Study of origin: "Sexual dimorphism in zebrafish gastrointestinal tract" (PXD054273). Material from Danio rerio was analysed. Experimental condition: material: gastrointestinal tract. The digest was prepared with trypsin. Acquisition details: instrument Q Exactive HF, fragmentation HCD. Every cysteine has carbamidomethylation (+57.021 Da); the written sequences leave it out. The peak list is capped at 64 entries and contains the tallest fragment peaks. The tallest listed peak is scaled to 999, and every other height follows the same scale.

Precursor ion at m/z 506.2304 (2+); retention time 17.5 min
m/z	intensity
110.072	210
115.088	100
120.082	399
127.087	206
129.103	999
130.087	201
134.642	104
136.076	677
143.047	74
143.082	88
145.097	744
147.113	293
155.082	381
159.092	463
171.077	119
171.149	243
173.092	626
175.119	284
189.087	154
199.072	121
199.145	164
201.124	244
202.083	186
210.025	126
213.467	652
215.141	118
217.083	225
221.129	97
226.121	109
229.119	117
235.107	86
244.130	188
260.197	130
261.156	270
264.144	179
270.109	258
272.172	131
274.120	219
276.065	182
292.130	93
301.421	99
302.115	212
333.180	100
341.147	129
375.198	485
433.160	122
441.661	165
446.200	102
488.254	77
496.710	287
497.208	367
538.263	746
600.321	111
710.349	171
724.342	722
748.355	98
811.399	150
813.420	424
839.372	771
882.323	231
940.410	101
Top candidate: ATDWYNNK
Match confidence: firm
Mods: none; Share of listed intensity explained: 56%; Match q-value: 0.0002; Protein match: Thiol S-methyltransferase TMT1A (tmt1a.2, A0A8M9Q726); Protein positions: 42-49; Observed mass: 1010.446 Da; Residues whose order the peaks leave open: none
Assignments:
ion	m/z
y1-H2O	129.103
y1-NH3	130.087
immonium Y	136.076
a2	145.097
y1	147.113
b2-H2O	155.082
immonium W	159.092
b2	173.092
internal TD-CO	189.087
internal TD-H2O	199.072
internal TD	217.083
y2-NH3	244.130
y2	261.156
b3-H2O	270.109
internal DW-CO	274.120
internal DW	302.115
y3	375.198
y4	538.263
y5	724.342
y6	839.372
y7	940.410